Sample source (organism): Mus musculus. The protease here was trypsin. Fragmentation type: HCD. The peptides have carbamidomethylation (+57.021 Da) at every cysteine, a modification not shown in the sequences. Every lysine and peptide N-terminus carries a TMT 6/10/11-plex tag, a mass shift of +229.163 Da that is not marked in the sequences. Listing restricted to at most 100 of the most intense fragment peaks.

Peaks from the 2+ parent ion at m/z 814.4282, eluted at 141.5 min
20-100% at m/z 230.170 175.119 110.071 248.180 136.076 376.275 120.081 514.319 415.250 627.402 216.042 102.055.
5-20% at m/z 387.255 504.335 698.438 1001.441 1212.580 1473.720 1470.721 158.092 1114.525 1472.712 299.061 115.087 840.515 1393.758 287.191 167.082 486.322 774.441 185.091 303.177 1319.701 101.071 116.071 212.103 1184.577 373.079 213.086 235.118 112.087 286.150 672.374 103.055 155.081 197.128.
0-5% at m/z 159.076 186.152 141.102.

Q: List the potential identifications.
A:
#1 GQVLAAAY(+79.97)ELQR (99%)

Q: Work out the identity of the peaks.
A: 101.071 = imm Q; 102.055 = imm E; 112.087 = imm R-17; 136.076 = imm Y; 158.092 = y1-17; 175.119 = y1; 216.042 = imm Y(ph); 230.170 = tag ion; 286.150 = y2-17; 287.191 = b1; 303.177 = y2; 387.255 = a2; 415.250 = b2; 486.322 = a3; 514.319 = b3; 627.402 = b4; 698.438 = b5; 840.515 = b7; 1001.441 = y8; 1114.525 = y9; 1212.580 = b9

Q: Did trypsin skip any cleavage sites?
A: Zero missed sites.